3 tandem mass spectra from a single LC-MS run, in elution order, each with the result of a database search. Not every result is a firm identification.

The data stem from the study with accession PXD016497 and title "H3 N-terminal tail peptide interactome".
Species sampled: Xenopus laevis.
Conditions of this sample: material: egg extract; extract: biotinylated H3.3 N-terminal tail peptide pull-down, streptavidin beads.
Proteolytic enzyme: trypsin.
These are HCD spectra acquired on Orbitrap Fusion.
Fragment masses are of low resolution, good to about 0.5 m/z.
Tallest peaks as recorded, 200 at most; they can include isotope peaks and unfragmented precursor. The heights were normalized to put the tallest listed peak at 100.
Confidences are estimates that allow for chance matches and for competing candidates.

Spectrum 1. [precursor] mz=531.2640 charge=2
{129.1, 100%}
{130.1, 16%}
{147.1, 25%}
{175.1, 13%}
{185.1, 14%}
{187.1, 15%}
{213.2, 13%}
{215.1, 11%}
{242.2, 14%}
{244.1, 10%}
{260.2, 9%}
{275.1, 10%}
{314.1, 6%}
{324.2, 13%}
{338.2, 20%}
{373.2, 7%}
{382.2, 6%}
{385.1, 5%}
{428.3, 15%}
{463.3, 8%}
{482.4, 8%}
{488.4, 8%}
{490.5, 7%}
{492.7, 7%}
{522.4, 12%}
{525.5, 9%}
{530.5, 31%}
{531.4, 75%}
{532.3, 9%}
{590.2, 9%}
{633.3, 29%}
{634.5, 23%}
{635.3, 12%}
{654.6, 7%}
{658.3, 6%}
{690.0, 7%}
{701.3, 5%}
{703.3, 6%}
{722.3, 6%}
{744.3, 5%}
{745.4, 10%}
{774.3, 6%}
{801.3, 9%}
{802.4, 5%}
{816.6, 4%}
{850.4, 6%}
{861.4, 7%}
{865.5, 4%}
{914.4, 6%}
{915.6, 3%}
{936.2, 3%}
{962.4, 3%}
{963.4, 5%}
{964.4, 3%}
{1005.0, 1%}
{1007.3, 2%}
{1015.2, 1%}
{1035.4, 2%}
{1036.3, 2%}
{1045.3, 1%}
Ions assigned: nothing assigned
Sequence: no reliable match

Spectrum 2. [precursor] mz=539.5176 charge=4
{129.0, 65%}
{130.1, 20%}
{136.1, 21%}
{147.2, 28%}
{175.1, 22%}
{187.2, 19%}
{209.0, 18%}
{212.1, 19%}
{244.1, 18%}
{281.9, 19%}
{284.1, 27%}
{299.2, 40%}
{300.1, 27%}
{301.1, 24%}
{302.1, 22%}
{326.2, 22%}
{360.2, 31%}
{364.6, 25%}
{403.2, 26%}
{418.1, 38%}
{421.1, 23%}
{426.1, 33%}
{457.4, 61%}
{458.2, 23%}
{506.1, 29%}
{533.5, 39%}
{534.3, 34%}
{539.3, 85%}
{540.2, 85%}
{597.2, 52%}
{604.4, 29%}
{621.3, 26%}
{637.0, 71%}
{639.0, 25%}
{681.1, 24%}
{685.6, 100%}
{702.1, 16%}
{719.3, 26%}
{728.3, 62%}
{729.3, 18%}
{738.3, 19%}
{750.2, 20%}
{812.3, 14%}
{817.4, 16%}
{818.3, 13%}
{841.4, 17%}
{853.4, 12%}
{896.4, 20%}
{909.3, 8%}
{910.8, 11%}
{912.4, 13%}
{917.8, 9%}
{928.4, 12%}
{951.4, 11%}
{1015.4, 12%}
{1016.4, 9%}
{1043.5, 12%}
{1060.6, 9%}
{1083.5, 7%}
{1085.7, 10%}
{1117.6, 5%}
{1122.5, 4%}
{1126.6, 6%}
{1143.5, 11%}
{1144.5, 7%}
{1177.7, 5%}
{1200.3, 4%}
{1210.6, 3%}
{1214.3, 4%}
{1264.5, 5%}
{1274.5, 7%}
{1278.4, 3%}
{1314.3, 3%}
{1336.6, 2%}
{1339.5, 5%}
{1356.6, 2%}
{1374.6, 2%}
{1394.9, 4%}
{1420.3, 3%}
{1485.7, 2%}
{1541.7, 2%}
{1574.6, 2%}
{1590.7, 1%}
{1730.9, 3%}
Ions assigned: nothing assigned
Sequence: no peptide assigned

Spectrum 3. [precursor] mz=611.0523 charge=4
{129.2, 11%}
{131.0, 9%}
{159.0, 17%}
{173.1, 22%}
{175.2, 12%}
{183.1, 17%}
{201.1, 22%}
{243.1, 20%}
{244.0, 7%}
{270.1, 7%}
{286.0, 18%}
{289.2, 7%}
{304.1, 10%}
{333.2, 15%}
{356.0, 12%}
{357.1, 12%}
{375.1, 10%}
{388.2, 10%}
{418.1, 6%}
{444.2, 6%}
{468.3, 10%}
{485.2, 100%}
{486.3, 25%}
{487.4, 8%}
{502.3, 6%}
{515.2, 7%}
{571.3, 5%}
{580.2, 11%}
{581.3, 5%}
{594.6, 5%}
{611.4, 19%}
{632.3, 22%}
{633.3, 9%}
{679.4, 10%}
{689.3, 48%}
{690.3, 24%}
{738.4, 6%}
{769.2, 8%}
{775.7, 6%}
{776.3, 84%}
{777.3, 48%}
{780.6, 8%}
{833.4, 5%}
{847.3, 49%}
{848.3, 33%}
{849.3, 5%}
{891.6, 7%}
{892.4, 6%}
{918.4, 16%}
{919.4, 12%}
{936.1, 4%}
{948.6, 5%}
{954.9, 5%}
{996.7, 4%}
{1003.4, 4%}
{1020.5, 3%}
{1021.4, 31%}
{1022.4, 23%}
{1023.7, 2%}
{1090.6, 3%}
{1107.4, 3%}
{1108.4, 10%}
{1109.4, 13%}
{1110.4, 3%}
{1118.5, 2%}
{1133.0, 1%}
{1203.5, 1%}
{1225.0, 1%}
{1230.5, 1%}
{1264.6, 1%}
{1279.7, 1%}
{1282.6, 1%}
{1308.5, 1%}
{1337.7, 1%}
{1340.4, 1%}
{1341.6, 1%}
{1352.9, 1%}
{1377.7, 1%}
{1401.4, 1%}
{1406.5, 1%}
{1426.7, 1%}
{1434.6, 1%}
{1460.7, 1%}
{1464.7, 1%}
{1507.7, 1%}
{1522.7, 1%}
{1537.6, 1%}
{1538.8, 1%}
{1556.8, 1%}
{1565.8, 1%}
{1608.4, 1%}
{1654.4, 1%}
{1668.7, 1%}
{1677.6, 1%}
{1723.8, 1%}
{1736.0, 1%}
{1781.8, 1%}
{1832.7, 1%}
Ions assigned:
- 175.2: y1
- 304.1: y2
- 632.3: y5
- 689.3: y6
- 776.3: y7
- 1264.6: y12
- 775.7: y14^2
- 892.4: b9
- 1021.4: b10
- 485.2: b13^3
- 201.1: b2-H2O
- 1003.4: b10-H2O
- 580.2: b11-H2O^2
- 633.3: y5 13C
- 777.3: y7 13C
- 1022.4: b10 13C
Sequence: AFSTENGGQERKFVGGSGQISER
Confidence: probable
Precursor error: +2.9 ppm | Intensity explained: 44% | Bonds covered: 9 of 22 | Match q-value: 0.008